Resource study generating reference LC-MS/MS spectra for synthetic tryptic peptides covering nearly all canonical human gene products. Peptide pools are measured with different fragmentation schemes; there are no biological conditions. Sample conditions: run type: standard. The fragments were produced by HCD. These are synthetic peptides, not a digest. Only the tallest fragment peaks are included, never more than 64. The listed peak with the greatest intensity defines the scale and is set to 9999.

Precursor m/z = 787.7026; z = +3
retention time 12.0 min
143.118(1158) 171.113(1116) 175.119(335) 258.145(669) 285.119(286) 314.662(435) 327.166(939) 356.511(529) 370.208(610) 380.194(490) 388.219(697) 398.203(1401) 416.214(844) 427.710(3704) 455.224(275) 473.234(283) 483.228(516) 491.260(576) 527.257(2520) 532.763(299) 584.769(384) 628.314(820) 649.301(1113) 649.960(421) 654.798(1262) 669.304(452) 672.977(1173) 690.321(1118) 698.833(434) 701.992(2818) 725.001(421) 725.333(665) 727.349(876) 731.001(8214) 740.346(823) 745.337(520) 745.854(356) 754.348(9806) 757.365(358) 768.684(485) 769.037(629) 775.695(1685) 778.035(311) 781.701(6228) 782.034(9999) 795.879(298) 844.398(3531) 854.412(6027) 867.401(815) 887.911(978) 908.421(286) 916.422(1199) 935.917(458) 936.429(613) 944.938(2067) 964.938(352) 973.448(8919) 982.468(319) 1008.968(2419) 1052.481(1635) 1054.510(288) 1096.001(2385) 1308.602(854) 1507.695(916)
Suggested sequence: GLSSAGGGSPHREDAQPEHSASAR - almost certain, 99%
PTMs: none
Chemical formula: C94H149N35O37
Calculated mass: 2360.0854 Da
Mass error: +0.3 ppm
Order not fixed by the main ion series: G1-L2, S20-A23
Assigned peaks: {"a2": 143.118, "b2": 171.113, "y1": 175.119, "b3": 258.145, "y6²⁺": 314.662, "b4-H2O": 327.166, "a5": 388.219, "b5-H2O": 398.203, "b5": 416.214, "y8²⁺": 427.710, "b6-H2O": 455.224, "b6": 473.234, "y9-NH3²⁺": 483.228, "y5": 491.260, "y10²⁺": 527.257, "b12²⁺": 532.763, "y11²⁺": 584.769, "y6": 628.314, "y12²⁺": 649.301, "b14²⁺": 654.798, "b15²⁺": 690.321, "y21³⁺": 701.992, "y13²⁺": 727.349, "y22³⁺": 731.001, "y7-NH3": 740.346, "b16-H2O²⁺": 745.337, "b16²⁺": 754.348, "y7": 757.365, "precursor-H2O³⁺": 781.701, "precursor-NH3³⁺": 782.034, "y14²⁺": 795.879, "y15²⁺": 844.398, "y8": 854.412, "b18²⁺": 867.401, "y16²⁺": 887.911, "b11": 908.421, "y17²⁺": 916.422, "b19²⁺": 935.917, "y18-NH3²⁺": 936.429, "y18²⁺": 944.938, "y19-NH3²⁺": 964.938, "y19²⁺": 973.448, "y9": 982.468, "y20²⁺": 1008.968, "y21²⁺": 1052.481, "y22²⁺": 1096.001, "b14": 1308.602, "b16": 1507.695}